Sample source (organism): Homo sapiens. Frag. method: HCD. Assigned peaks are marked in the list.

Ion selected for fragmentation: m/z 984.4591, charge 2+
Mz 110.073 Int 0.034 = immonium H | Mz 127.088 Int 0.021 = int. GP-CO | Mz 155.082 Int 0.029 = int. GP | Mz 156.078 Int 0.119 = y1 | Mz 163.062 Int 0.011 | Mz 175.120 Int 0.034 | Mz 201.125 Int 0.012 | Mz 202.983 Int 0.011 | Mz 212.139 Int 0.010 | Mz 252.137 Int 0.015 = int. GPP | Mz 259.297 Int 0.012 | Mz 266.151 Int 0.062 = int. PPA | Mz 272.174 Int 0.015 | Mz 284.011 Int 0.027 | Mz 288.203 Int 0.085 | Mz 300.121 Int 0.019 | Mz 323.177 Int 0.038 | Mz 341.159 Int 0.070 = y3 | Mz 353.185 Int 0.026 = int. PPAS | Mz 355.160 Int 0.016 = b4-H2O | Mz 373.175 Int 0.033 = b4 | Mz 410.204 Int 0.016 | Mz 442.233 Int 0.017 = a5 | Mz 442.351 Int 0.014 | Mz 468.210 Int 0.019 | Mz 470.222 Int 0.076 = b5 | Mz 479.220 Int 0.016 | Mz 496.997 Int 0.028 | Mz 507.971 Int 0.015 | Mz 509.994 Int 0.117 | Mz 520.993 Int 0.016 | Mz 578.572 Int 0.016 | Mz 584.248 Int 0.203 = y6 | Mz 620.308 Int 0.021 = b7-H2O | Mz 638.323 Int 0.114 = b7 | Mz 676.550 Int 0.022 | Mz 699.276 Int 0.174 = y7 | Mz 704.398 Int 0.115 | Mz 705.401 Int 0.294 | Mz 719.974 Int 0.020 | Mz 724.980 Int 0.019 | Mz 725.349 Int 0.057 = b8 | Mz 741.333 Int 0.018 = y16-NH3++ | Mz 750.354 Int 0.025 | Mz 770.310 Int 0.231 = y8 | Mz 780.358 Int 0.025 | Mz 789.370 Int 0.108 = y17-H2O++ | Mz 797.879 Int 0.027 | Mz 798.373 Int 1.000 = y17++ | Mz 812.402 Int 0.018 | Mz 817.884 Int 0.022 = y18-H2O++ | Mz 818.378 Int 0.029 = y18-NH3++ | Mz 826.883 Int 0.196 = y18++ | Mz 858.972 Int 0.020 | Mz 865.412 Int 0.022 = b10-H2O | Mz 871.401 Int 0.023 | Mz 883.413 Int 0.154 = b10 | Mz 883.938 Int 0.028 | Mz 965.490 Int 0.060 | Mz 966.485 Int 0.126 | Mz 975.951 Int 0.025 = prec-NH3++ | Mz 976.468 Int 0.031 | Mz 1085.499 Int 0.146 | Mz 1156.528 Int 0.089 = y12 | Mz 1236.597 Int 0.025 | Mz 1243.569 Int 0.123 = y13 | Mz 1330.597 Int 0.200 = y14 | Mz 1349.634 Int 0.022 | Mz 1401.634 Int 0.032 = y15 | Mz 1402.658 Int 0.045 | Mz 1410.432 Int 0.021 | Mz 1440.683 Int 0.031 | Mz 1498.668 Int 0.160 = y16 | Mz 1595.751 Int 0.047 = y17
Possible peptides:
1) SDLGPPASSATTLADGGEGQH [near certain, 99%]
Modified residues: none
Elemental formula: C80H126N24O34
Calculated monoisotopic mass: 1966.8868 Da
Precursor mass error: +8.5 ppm
Share of listed intensity explained: 68%
Bond coverage: 13 of 20
Organism: Homo sapiens
Order not shown by the fragments: S1-L3, T11-L13, G16-E18, G19-Q20